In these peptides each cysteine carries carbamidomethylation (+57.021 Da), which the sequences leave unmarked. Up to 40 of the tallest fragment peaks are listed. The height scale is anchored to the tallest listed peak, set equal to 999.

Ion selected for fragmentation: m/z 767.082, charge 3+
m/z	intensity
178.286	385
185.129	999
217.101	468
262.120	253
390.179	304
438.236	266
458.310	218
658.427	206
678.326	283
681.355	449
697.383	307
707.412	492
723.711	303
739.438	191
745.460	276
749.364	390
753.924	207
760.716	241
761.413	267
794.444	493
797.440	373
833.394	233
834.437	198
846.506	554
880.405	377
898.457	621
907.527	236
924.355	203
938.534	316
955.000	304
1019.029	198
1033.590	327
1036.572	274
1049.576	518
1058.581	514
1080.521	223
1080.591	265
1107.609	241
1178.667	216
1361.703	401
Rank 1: no peptide assigned

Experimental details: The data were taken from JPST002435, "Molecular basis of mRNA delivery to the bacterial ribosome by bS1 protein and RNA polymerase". Species sampled: Escherichia coli. The sample: fraction: peptide SEC fraction 8. Enzyme: trypsin. The measurements used Orbitrap Fusion Lumos as the mass spectrometer and HCD for fragmentation.